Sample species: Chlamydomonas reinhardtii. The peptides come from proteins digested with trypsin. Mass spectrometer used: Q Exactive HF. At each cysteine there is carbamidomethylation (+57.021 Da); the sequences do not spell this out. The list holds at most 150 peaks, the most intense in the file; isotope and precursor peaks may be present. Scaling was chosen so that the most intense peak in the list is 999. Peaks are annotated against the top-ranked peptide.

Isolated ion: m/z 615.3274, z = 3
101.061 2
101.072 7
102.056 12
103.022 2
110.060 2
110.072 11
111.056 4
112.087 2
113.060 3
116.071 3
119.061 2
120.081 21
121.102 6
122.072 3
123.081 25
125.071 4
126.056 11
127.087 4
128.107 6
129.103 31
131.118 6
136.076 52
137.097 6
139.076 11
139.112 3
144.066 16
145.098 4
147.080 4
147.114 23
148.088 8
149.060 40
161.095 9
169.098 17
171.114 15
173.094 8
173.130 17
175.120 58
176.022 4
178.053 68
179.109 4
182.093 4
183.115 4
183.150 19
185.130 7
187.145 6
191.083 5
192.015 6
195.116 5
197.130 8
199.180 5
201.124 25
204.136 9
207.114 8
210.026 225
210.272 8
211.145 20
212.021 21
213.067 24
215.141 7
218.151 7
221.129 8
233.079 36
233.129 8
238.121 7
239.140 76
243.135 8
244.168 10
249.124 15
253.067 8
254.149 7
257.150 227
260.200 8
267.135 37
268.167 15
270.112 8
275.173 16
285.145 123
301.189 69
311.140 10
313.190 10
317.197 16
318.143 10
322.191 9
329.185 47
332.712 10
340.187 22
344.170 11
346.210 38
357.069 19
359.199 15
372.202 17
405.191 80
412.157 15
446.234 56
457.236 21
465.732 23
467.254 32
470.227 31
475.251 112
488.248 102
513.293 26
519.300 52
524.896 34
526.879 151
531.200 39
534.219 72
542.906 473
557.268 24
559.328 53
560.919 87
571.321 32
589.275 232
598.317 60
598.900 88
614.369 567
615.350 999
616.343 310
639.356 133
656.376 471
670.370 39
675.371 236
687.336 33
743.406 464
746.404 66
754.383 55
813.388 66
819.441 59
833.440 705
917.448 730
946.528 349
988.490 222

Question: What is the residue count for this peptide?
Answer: Residue count: 18.

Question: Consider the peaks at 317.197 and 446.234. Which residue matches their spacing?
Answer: With a residue mass of 129.043, glutamate (E) matches the gap of 129.037.

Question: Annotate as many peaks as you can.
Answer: 175.120 (y1 +R) | 317.197 (y3 +AA) | 446.234 (y4 +E) | 559.328 (y5 +L) | 656.376 (y6 +P) | 743.406 (y7 +S) | 372.202 (b4) | 639.356 (b7 +VPA) | 917.448 (b9 +YD) | 988.490 (b10 +A) | 268.167 (internal-VPA) | 340.187 (internal-PLE) | 102.056 (imm E) | 112.087 (imm R-NH3) | 136.076 (imm Y)

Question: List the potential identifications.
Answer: GGTRVPAYDALSPLEAAR
Confidence: 99%

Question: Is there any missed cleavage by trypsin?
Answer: The peptide has 1, after R4.